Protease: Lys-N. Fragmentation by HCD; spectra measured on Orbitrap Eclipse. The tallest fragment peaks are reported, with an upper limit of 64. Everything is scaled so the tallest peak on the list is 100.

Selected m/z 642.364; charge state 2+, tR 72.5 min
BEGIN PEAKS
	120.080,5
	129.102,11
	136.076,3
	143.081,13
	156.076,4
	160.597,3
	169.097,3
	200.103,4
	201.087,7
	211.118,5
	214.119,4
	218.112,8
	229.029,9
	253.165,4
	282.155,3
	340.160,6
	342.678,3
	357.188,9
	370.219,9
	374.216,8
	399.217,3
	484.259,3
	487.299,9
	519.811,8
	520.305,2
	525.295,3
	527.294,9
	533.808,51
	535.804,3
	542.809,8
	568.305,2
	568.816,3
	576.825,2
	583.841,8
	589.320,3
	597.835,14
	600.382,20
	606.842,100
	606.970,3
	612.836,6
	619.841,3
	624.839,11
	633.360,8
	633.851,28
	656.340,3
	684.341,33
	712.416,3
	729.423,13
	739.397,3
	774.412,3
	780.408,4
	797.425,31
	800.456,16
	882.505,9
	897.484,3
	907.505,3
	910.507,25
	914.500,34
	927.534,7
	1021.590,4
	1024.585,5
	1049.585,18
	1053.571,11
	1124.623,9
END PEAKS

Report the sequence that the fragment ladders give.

The precursor appears at m/z 642.364 with charge 2+; its neutral mass is 1282.713 Da.

From the C-terminus, the y series, with water plus one proton (19.018) as its origin:
y2 218.112: +199.094 = a mass that would fit A + Q
y3 374.216: +156.104 = R
y4 487.299: +113.083 = L/I
y5 600.382: +113.083 = L/I
y6 729.423: +129.041 = E
y7 800.456: +71.033 = A
y8 914.500: +114.044 = N
From the last y ion to the intact peptide (MH+): 369.22 = an unresolved gap

b-ion series, N-terminus onward, starting at 1.007 (a proton):
b2 143.081: +142.074 = a mass that would fit A + A
b3 214.119: +71.038 = A
b4 370.219: +156.100 = R
b5 484.259: +114.040 = N
b7 684.341: +200.082 = a mass that would fit A + E
b8 797.425: +113.084 = L/I
b9 910.507: +113.082 = L/I
Last b -> MH+ - H2O (whole peptide): 355.20 = an unresolved gap

These steps get as far as [gap 142.074]ARNAELLR[gap 199.094], leaving the gaps open. L is written for L/I.

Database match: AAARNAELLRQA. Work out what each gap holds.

142.074 Da is AA, whose residues add up to 142.074.
199.094 Da is QA, whose residues add up to 199.096.
Whole peptide: calculated 1282.711 Da, measured 1282.713.

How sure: 0.99
Labelled peaks: y2 +QA 218.112, y3 +R 374.216, y4 +L 487.299, y5 +L 600.382, y6 +E 729.423, y7 +A 800.456, y8 +N 914.500, y9^2 +R 535.804, y11^2 +AA 606.842, b2 +AA 143.081, b3 +A 214.119, b4 +R 370.219, b5 +N 484.259, b7 +AE 684.341, b7^2 342.678, b8 +L 797.425, b8^2 399.217, b9 +L 910.507, b10^2 +R 533.808, b11^2 +Q 597.835, y2-18 200.103, y2-17 201.087, y3-17 357.188, y8-17 897.484, y9-17 1053.571, y9-17^2 527.294, y10-17 1124.623, b8-17 780.408, b10-17 1049.585, b10-17^2 525.295, b11-17^2 589.320, parent-18^2 633.360, parent-17^2 633.851